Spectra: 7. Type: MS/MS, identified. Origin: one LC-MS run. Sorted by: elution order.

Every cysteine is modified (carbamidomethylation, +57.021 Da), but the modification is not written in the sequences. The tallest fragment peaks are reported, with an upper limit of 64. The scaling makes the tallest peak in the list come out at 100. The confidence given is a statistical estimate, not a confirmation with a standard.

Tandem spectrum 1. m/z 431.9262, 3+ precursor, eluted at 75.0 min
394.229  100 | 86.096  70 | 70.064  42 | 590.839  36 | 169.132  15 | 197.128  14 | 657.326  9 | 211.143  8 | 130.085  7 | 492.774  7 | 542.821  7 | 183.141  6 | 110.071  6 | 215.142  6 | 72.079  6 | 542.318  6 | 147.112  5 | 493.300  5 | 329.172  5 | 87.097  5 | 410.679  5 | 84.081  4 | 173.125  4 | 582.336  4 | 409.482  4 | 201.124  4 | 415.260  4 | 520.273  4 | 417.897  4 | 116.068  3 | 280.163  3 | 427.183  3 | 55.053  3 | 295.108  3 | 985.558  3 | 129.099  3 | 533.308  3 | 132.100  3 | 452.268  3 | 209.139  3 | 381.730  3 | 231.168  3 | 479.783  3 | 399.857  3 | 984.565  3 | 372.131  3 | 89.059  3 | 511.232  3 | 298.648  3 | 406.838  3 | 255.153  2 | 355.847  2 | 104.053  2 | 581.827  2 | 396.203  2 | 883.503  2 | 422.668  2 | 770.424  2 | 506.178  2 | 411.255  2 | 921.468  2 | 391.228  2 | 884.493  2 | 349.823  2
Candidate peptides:
- LPVTLIHEMIK, high
PTMs: none
Organism: Haloferax mediterranei
Fragment matches:
394.229  100 y10+++ | 86.096  70 imm(L/I) | 70.064  42 imm(P) | 590.839  36 y10++ | 169.132  15 int. PV-CO | 197.128  14 int. PV | 657.326  9 y5 | 211.143  8 b2 | 130.085  7 y1-NH3 | 492.774  7 y8++ | 542.821  7 y9++ iso1 | 183.141  6 unassigned | 110.071  6 imm(H) | 215.142  6 unassigned | 72.079  6 imm(V) | 542.318  6 y9++ | 147.112  5 y1 | 493.300  5 unassigned | 329.172  5 y5++ | 87.097  5 unassigned | 410.679  5 unassigned | 84.081  4 imm(K-NH3) | 173.125  4 unassigned | 582.336  4 y10-NH3++ | 409.482  4 unassigned | 201.124  4 int. VT | 415.260  4 unassigned | 520.273  4 y4 | 417.897  4 unassigned | 116.068  3 unassigned | 280.163  3 unassigned | 427.183  3 unassigned | 55.053  3 unassigned | 295.108  3 unassigned | 985.558  3 unassigned | 129.099  3 unassigned | 533.308  3 y9-H2O++ | 132.100  3 unassigned | 452.268  3 b8++ | 209.139  3 unassigned | 381.730  3 unassigned | 231.168  3 unassigned | 479.783  3 unassigned | 399.857  3 unassigned | 984.565  3 y8 | 372.131  3 unassigned | 89.059  3 unassigned | 511.232  3 int. IHEM | 298.648  3 unassigned | 406.838  3 unassigned | 255.153  2 unassigned | 355.847  2 unassigned | 104.053  2 imm(M) | 581.827  2 y10-H2O++ | 396.203  2 unassigned | 883.503  2 y7 | 422.668  2 unassigned | 770.424  2 y6 | 506.178  2 unassigned | 411.255  2 b4 | 921.468  2 unassigned | 391.228  2 unassigned | 884.493  2 unassigned | 349.823  2 unassigned

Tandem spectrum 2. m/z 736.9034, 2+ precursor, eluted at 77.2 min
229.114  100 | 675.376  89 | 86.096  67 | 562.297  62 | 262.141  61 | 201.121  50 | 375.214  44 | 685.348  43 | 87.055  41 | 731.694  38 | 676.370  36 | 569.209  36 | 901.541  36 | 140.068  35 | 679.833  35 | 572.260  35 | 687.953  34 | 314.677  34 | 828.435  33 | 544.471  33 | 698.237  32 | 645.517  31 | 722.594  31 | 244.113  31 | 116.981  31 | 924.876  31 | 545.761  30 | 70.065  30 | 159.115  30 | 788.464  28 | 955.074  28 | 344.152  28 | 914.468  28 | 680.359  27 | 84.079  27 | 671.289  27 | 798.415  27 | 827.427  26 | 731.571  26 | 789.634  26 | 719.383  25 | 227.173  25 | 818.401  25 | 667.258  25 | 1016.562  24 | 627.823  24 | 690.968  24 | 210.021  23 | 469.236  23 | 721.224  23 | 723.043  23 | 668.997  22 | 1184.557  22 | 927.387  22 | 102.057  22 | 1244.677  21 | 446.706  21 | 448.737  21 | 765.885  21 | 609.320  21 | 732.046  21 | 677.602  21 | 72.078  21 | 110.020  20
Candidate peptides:
- EVIDDLILSNSVR, high
PTMs: none
Organism: Haloferax mediterranei
Fragment matches:
229.114  100 b2 | 675.376  89 y6 | 86.096  67 imm(L/I) | 562.297  62 y5 | 262.141  61 unassigned | 201.121  50 a2 | 375.214  44 unassigned | 685.348  43 b6 | 87.055  41 imm(N) | 731.694  38 unassigned | 676.370  36 unassigned | 569.209  36 unassigned | 901.541  36 y8 | 140.068  35 unassigned | 679.833  35 unassigned | 572.260  35 b5 | 687.953  34 unassigned | 314.677  34 unassigned | 828.435  33 unassigned | 544.471  33 unassigned | 698.237  32 unassigned | 645.517  31 unassigned | 722.594  31 unassigned | 244.113  31 unassigned | 116.981  31 unassigned | 924.876  31 unassigned | 545.761  30 unassigned | 70.065  30 unassigned | 159.115  30 unassigned | 788.464  28 y7 | 955.074  28 unassigned | 344.152  28 unassigned | 914.468  28 unassigned | 680.359  27 unassigned | 84.079  27 unassigned | 671.289  27 unassigned | 798.415  27 b7 | 827.427  26 unassigned | 731.571  26 unassigned | 789.634  26 unassigned | 719.383  25 unassigned | 227.173  25 unassigned | 818.401  25 unassigned | 667.258  25 unassigned | 1016.562  24 y9 | 627.823  24 unassigned | 690.968  24 unassigned | 210.021  23 unassigned | 469.236  23 unassigned | 721.224  23 unassigned | 723.043  23 unassigned | 668.997  22 unassigned | 1184.557  22 unassigned | 927.387  22 unassigned | 102.057  22 a1 | 1244.677  21 y11 | 446.706  21 unassigned | 448.737  21 unassigned | 765.885  21 unassigned | 609.320  21 unassigned | 732.046  21 unassigned | 677.602  21 unassigned | 72.078  21 imm(V) | 110.020  20 unassigned

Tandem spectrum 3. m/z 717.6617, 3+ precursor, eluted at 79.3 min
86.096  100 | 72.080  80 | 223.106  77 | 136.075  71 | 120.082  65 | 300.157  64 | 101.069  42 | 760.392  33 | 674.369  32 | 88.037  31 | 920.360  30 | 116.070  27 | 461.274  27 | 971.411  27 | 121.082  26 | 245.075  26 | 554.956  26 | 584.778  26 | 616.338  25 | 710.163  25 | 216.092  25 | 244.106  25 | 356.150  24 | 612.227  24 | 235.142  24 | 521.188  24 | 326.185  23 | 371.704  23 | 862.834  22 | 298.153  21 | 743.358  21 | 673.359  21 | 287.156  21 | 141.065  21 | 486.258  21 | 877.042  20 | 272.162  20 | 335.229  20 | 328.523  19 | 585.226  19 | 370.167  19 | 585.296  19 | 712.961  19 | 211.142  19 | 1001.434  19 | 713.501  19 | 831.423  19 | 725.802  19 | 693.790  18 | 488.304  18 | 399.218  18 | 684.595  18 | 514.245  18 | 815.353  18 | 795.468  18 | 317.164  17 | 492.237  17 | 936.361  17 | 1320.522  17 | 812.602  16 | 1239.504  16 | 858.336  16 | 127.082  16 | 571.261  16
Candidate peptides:
- GELVWDGDEFGDASGENVRV, fairly high
PTMs: none
Organism: Haloferax mediterranei
Fragment matches:
86.096  100 imm(L/I) | 72.080  80 imm(V) | 223.106  77 unassigned | 136.075  71 unassigned | 120.082  65 imm(F) | 300.157  64 b3 | 101.069  42 unassigned | 760.392  33 y7 | 674.369  32 unassigned | 88.037  31 unassigned | 920.360  30 unassigned | 116.070  27 unassigned | 461.274  27 unassigned | 971.411  27 unassigned | 121.082  26 unassigned | 245.075  26 unassigned | 554.956  26 unassigned | 584.778  26 unassigned | 616.338  25 y5 | 710.163  25 unassigned | 216.092  25 unassigned | 244.106  25 unassigned | 356.150  24 unassigned | 612.227  24 unassigned | 235.142  24 unassigned | 521.188  24 unassigned | 326.185  23 unassigned | 371.704  23 unassigned | 862.834  22 unassigned | 298.153  21 unassigned | 743.358  21 y7-NH3 | 673.359  21 y6 | 287.156  21 unassigned | 141.065  21 unassigned | 486.258  21 unassigned | 877.042  20 unassigned | 272.162  20 a3 | 335.229  20 unassigned | 328.523  19 unassigned | 585.226  19 unassigned | 370.167  19 unassigned | 585.296  19 b5 | 712.961  19 unassigned | 211.142  19 unassigned | 1001.434  19 b9 | 713.501  19 unassigned | 831.423  19 y8 | 725.802  19 unassigned | 693.790  18 unassigned | 488.304  18 unassigned | 399.218  18 b4 | 684.595  18 unassigned | 514.245  18 unassigned | 815.353  18 unassigned | 795.468  18 unassigned | 317.164  17 unassigned | 492.237  17 unassigned | 936.361  17 unassigned | 1320.522  17 b12 | 812.602  16 unassigned | 1239.504  16 unassigned | 858.336  16 unassigned | 127.082  16 unassigned | 571.261  16 unassigned

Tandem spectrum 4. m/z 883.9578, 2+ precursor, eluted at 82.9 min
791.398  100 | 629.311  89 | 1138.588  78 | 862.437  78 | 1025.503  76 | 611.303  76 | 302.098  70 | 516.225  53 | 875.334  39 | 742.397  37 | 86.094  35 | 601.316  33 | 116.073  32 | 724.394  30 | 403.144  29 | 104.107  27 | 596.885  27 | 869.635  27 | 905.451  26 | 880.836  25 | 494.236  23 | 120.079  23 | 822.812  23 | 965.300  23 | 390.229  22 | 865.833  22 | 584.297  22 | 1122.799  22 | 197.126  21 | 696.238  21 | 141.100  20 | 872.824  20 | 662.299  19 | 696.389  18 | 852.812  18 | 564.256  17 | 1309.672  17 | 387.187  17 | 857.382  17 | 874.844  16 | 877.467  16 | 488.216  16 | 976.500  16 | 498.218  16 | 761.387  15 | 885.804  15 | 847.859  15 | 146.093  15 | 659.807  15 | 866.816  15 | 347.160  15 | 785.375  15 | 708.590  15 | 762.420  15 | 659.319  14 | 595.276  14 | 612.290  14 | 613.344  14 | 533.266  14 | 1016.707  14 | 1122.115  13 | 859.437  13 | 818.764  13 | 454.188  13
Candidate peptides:
- LTDEGILYAPVTFDGR, fairly high
PTMs: none
Organism: Haloferax mediterranei
Fragment matches:
791.398  100 y7 | 629.311  89 b6 | 1138.588  78 y10 | 862.437  78 y8 | 1025.503  76 y9 | 611.303  76 b6-H2O | 302.098  70 int. DEG | 516.225  53 b5 | 875.334  39 unassigned | 742.397  37 b7 | 86.094  35 imm(L/I) | 601.316  33 a6 | 116.073  32 unassigned | 724.394  30 b7-H2O | 403.144  29 int. TDEG | 104.107  27 unassigned | 596.885  27 unassigned | 869.635  27 unassigned | 905.451  26 b8 | 880.836  25 unassigned | 494.236  23 y4 | 120.079  23 imm(F) | 822.812  23 unassigned | 965.300  23 unassigned | 390.229  22 unassigned | 865.833  22 unassigned | 584.297  22 unassigned | 1122.799  22 unassigned | 197.126  21 b2-H2O | 696.238  21 unassigned | 141.100  20 unassigned | 872.824  20 unassigned | 662.299  19 unassigned | 696.389  18 unassigned | 852.812  18 unassigned | 564.256  17 unassigned | 1309.672  17 unassigned | 387.187  17 unassigned | 857.382  17 unassigned | 874.844  16 unassigned | 877.467  16 a8 | 488.216  16 unassigned | 976.500  16 b9 | 498.218  16 b5-H2O | 761.387  15 unassigned | 885.804  15 unassigned | 847.859  15 unassigned | 146.093  15 unassigned | 659.807  15 unassigned | 866.816  15 unassigned | 347.160  15 unassigned | 785.375  15 unassigned | 708.590  15 unassigned | 762.420  15 unassigned | 659.319  14 unassigned | 595.276  14 y5 | 612.290  14 unassigned | 613.344  14 unassigned | 533.266  14 unassigned | 1016.707  14 unassigned | 1122.115  13 unassigned | 859.437  13 unassigned | 818.764  13 unassigned | 454.188  13 unassigned

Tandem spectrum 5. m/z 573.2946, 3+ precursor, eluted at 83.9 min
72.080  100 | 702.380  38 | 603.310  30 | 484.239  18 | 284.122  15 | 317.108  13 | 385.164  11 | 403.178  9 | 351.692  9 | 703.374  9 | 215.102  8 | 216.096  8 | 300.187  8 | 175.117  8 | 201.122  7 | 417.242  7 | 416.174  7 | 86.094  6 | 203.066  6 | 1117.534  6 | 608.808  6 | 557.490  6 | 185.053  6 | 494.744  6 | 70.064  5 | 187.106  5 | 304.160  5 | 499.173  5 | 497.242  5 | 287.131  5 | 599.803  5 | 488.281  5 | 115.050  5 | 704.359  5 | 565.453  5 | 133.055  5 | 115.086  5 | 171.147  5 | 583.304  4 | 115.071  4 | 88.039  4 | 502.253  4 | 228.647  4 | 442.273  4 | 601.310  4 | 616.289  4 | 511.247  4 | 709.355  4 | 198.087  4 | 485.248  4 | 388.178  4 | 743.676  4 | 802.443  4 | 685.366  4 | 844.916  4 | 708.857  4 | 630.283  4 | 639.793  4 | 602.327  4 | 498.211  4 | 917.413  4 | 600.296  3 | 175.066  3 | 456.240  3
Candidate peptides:
- DSVTVVSNDVVDALER, high
PTMs: none
Organism: Haloferax mediterranei
Fragment matches:
72.080  100 imm(V) | 702.380  38 y6 | 603.310  30 y5 | 484.239  18 b5-H2O | 284.122  15 b3-H2O | 317.108  13 int. SND | 385.164  11 b4-H2O | 403.178  9 b4 | 351.692  9 y6++ | 703.374  9 unassigned | 215.102  8 int. DV | 216.096  8 unassigned | 300.187  8 int. VTV | 175.117  8 y1 | 201.122  7 int. VT | 417.242  7 y3 | 416.174  7 int. VSND | 86.094  6 imm(L/I) | 203.066  6 b2 | 1117.534  6 y10 | 608.808  6 y11++ | 557.490  6 unassigned | 185.053  6 b2-H2O | 494.744  6 unassigned | 70.064  5 unassigned | 187.106  5 int. SV | 304.160  5 y2 | 499.173  5 unassigned | 497.242  5 unassigned | 287.131  5 y2-NH3 | 599.803  5 y11-H2O++ | 488.281  5 y4 | 115.050  5 unassigned | 704.359  5 unassigned | 565.453  5 unassigned | 133.055  5 unassigned | 115.086  5 unassigned | 171.147  5 unassigned | 583.304  4 b6-H2O | 115.071  4 unassigned | 88.039  4 a1 | 502.253  4 b5 | 228.647  4 unassigned | 442.273  4 unassigned | 601.310  4 b6 | 616.289  4 unassigned | 511.247  4 unassigned | 709.355  4 y13++ iso1 | 198.087  4 unassigned | 485.248  4 unassigned | 388.178  4 unassigned | 743.676  4 unassigned | 802.443  4 unassigned | 685.366  4 unassigned | 844.916  4 unassigned | 708.857  4 y13++ | 630.283  4 unassigned | 639.793  4 unassigned | 602.327  4 unassigned | 498.211  4 unassigned | 917.413  4 b9 | 600.296  3 y11-NH3++ | 175.066  3 unassigned | 456.240  3 unassigned

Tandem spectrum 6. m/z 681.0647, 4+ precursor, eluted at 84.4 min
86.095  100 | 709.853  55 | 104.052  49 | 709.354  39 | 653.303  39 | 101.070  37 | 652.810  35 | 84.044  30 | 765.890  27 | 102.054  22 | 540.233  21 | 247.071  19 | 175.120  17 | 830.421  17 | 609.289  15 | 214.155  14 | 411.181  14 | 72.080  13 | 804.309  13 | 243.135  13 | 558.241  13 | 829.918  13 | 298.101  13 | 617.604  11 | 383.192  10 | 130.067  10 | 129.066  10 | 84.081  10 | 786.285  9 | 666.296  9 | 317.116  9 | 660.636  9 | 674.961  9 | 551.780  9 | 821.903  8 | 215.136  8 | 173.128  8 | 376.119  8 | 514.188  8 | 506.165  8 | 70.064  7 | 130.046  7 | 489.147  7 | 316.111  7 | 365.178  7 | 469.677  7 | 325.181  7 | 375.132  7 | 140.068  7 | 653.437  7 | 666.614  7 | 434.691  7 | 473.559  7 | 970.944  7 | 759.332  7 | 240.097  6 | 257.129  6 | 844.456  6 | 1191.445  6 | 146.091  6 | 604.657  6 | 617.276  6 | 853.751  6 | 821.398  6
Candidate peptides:
- EGEIEMDMQQILSDEEVNDKNVR, high
PTMs: none
Organism: Haloferax mediterranei
Fragment matches:
86.095  100 imm(L/I) | 709.853  55 y12++ iso1 | 104.052  49 imm(M) | 709.354  39 y12++ | 653.303  39 unassigned | 101.070  37 imm(Q) | 652.810  35 y11++ | 84.044  30 imm(E-H2O) | 765.890  27 y13++ | 102.054  22 a1 | 540.233  21 b5-H2O | 247.071  19 unassigned | 175.120  17 y1 | 830.421  17 y14++ iso1 | 609.289  15 y10++ | 214.155  14 unassigned | 411.181  14 b4-H2O | 72.080  13 imm(V) | 804.309  13 b7 | 243.135  13 int. EI | 558.241  13 b5 | 829.918  13 y14++ | 298.101  13 b3-H2O | 617.604  11 unassigned | 383.192  10 unassigned | 130.067  10 unassigned | 129.066  10 unassigned | 84.081  10 imm(K-NH3) | 786.285  9 b7-H2O | 666.296  9 unassigned | 317.116  9 unassigned | 660.636  9 unassigned | 674.961  9 unassigned | 551.780  9 y9++ | 821.903  8 y14-NH3++ iso1 | 215.136  8 unassigned | 173.128  8 unassigned | 376.119  8 int. EMD | 514.188  8 unassigned | 506.165  8 unassigned | 70.064  7 unassigned | 130.046  7 unassigned | 489.147  7 unassigned | 316.111  7 b3 | 365.178  7 unassigned | 469.677  7 unassigned | 325.181  7 unassigned | 375.132  7 int. DMQ | 140.068  7 unassigned | 653.437  7 unassigned | 666.614  7 unassigned | 434.691  7 unassigned | 473.559  7 unassigned | 970.944  7 unassigned | 759.332  7 unassigned | 240.097  6 unassigned | 257.129  6 unassigned | 844.456  6 y7 | 1191.445  6 b10 | 146.091  6 unassigned | 604.657  6 unassigned | 617.276  6 unassigned | 853.751  6 unassigned | 821.398  6 y14-NH3++

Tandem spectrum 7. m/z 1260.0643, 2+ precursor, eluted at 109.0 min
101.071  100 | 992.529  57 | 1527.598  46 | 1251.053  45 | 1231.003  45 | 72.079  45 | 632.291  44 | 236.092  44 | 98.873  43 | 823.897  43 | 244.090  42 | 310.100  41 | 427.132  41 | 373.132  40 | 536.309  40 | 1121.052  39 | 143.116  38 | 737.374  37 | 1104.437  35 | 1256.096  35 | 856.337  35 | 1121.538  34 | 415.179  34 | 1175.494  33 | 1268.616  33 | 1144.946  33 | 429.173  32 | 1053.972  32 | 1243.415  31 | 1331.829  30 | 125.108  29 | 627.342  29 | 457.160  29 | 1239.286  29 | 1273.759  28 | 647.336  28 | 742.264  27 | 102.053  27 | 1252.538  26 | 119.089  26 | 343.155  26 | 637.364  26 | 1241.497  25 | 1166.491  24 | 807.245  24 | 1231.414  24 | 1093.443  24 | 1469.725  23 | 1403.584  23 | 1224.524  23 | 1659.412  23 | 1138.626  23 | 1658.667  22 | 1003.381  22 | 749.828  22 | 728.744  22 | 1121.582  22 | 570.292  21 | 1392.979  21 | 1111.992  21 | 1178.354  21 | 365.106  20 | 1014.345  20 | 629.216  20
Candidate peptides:
- AVQDETDDETFFEFAHTLFEK, fairly high
PTMs: none
Organism: Haloferax mediterranei
Fragment matches:
101.071  100 imm(Q) | 992.529  57 y8 | 1527.598  46 b13 | 1251.053  45 prec-H2O++ | 1231.003  45 unassigned | 72.079  45 imm(V) | 632.291  44 unassigned | 236.092  44 unassigned | 98.873  43 unassigned | 823.897  43 unassigned | 244.090  42 unassigned | 310.100  41 unassigned | 427.132  41 unassigned | 373.132  40 unassigned | 536.309  40 y4 | 1121.052  39 unassigned | 143.116  38 a2 | 737.374  37 unassigned | 1104.437  35 b10 | 1256.096  35 unassigned | 856.337  35 b8-H2O | 1121.538  34 unassigned | 415.179  34 unassigned | 1175.494  33 unassigned | 1268.616  33 y10 | 1144.946  33 unassigned | 429.173  32 unassigned | 1053.972  32 unassigned | 1243.415  31 unassigned | 1331.829  30 unassigned | 125.108  29 unassigned | 627.342  29 unassigned | 457.160  29 unassigned | 1239.286  29 unassigned | 1273.759  28 unassigned | 647.336  28 unassigned | 742.264  27 unassigned | 102.053  27 unassigned | 1252.538  26 unassigned | 119.089  26 unassigned | 343.155  26 unassigned | 637.364  26 y5 | 1241.497  25 unassigned | 1166.491  24 y19-NH3++ | 807.245  24 unassigned | 1231.414  24 unassigned | 1093.443  24 unassigned | 1469.725  23 unassigned | 1403.584  23 unassigned | 1224.524  23 y20++ | 1659.412  23 unassigned | 1138.626  23 unassigned | 1658.667  22 unassigned | 1003.381  22 b9 | 749.828  22 unassigned | 728.744  22 unassigned | 1121.582  22 y9 | 570.292  21 unassigned | 1392.979  21 unassigned | 1111.992  21 unassigned | 1178.354  21 unassigned | 365.106  20 unassigned | 1014.345  20 unassigned | 629.216  20 unassigned

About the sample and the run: Biological source: Haloferax mediterranei ATCC 33500. The sample: strain: R-4 (ATCC 33500); material: membrane fraction (detergent micelles); genotype: wild type; treatment: anaerobic with 50 mM nitrate (denitrifying); time: 6 days anaerobic incubation; medium: 20% salt water with 0.5% yeast extract; extract: Triton X-100 solubilised membrane proteins; method: reversed-phase peptide LC, positive ESI QTOF, Auto MS/MS. Proteolysis: trypsin. Ions fragmented via CID.